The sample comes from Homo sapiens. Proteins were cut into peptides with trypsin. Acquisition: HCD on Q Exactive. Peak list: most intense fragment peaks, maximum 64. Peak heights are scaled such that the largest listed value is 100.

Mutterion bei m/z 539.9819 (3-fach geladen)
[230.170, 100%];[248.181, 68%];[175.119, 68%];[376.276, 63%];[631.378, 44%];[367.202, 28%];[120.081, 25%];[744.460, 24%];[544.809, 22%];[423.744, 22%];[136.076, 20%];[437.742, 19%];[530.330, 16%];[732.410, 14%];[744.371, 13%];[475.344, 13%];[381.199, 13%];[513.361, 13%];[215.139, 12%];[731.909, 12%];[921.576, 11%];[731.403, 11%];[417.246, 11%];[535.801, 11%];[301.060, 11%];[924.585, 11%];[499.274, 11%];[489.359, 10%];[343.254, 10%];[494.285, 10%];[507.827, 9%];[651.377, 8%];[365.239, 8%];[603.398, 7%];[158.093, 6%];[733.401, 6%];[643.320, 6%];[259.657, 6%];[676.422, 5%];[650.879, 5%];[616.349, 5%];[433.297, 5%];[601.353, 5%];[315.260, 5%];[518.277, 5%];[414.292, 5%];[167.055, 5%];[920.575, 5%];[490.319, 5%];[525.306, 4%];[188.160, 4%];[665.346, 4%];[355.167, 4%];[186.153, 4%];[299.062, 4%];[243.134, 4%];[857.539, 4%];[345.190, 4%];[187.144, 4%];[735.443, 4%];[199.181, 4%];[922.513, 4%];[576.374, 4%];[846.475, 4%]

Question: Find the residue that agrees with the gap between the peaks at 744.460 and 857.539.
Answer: The spacing of 113.079 matches leucine or isoleucine (L/I), whose residue mass is 113.084.

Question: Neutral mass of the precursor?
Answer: The m/z less the proton mass (1.00728), all multiplied by 3, is 1616.924 Da.

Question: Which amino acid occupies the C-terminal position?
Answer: Arginine, R.

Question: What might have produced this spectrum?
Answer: [TMT6plex]-RC[Carbamidomethyl]NTLITLIER
Match confidence: near certain, 99%

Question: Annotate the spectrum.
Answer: y1-17 (158.093) | y1 (175.119) | intact tag (230.170) | b4(2+) (381.199) | y3 (417.246) | b5(2+) (437.742) | b6(2+) (494.285) | y4 (530.330) | b7-18(2+) (535.801) | b7(2+) (544.809) | b8(2+) (601.353) | y5 (631.378) | b3-17 (643.320) | b4-17 (744.371) | y6 (744.460) | y7 (857.539)

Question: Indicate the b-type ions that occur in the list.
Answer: b4, b5, b6, b7 and b8.

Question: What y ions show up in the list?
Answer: y1, y3, y4, y5, y6 and y7.

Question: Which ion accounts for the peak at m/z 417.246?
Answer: m/z 417.246, ion y3, the last 3 residues (IER), charge 1+.

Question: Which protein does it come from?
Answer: SWI/SNF-related matrix-associated actin-dependent regulator of chromatin subfamily A member 5 (SMARCA5, O60264), residues 1000 to 1010.